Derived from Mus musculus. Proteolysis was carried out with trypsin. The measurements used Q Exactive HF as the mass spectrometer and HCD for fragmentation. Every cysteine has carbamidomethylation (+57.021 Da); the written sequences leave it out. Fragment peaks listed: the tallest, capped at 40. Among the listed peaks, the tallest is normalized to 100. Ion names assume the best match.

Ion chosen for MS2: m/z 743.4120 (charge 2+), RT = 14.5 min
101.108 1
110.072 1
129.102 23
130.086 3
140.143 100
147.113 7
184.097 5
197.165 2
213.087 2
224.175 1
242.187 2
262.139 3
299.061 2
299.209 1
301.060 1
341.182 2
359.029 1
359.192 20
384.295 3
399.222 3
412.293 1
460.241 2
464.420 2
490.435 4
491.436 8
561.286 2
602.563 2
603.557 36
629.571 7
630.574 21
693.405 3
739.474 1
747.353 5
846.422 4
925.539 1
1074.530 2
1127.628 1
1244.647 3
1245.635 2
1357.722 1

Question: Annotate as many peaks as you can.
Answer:
* 101.108 = a1
* 129.102 = y1-H2O
* 130.086 = y1-NH3
* 147.113 = y1
* 224.175 = b2-H2O
* 242.187 = b2
* 262.139 = y2
* 299.209 = b3
* 341.182 = y3-H2O
* 359.192 = y3
* 384.295 = a4
* 399.222 = GIK(succ) internal
* 412.293 = b4
* 460.241 = y4
* 561.286 = y5
* 739.474 = b6
* 747.353 = y7
* 846.422 = y8
* 925.539 = b8
* 1074.530 = y9
* 1127.628 = b10
* 1244.647 = y11
* 1357.722 = y12

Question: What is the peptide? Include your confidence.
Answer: KLGIK(succ)VGETTPDK [0.99]